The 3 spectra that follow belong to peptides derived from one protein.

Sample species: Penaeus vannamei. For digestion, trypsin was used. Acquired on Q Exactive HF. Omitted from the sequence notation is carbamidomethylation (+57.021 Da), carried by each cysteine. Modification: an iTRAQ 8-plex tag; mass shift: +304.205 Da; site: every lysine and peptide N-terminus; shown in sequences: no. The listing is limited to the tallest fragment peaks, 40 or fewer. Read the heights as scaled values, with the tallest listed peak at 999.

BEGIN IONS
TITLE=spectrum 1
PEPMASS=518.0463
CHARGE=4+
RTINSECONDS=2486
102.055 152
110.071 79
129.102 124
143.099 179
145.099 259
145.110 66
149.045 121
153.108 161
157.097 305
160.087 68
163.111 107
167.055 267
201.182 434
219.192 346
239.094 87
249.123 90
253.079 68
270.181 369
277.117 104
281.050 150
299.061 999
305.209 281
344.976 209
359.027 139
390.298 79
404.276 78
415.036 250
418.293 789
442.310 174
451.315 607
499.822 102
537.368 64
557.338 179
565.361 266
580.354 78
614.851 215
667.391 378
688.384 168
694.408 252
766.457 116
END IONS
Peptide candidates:
1. LFEFDDDKK (confidence 99%)
Peak assignments:
- imm E, 102.055
- tag ion, 305.209
- a1, 390.298
- b1, 418.293
- y2^2, 442.310
- y1, 451.315
- y3^2, 499.822
- a2, 537.368
- y4^2, 557.338
- b2, 565.361
- y5^2, 614.851
- y6^2, 688.384
- b3, 694.408

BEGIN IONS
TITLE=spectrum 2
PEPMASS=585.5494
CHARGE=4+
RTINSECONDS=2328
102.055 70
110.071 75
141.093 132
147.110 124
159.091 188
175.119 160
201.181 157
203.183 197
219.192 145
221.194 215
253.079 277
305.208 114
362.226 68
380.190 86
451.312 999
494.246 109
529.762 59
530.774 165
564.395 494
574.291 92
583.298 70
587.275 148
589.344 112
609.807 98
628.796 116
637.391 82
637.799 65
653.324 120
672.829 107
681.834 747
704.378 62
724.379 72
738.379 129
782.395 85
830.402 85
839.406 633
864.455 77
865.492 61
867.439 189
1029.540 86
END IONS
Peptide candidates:
1. MGHEVEADTLGEEWK (confidence 99%)
Peak assignments:
- imm E, 102.055
- imm H, 110.071
- imm W, 159.091
- b4^2, 380.190
- y1, 451.312
- b6^2, 494.246
- b7^2, 529.762
- b8^2, 587.275
- b9-H2O^2, 628.796
- y2, 637.391
- b9^2, 637.799
- y11-NH3^2, 782.395

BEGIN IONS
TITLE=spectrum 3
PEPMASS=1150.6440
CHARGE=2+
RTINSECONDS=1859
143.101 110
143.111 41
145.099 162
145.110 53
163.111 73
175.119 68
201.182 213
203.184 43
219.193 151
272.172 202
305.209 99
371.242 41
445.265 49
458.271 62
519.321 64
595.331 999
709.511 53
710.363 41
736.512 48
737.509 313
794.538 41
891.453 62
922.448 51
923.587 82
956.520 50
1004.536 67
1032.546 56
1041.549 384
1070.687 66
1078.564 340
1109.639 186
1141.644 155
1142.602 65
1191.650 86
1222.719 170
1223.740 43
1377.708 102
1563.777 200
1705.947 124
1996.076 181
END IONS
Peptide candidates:
1. KGEGEIPGLTDHSVPR (confidence 99%)
Peak assignments:
- y1, 175.119
- y2, 272.172
- y3, 371.242
- y4, 458.271
- y5, 595.331
- a1, 709.511
- y6, 710.363
- b1, 737.509
- b2, 794.538
- b3, 923.587
- b13-H2O^2, 956.520
- y10, 1078.564
- b5, 1109.639
- p-H2O^2, 1141.644
- y11, 1191.650
- b6, 1222.719
- y13, 1377.708
- y15, 1563.777
- b11, 1705.947

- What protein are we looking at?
  Small ribosomal subunit protein eS6 (C7M84_003947, A0A3R7N4Z8).

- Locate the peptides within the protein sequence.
  LFEFDDDKK (15-23), MGHEVEADTLGEEWK (32-46), KGEGEIPGLTDHSVPR (116-131).

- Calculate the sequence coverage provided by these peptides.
  40 of 341 residues, which is 12%.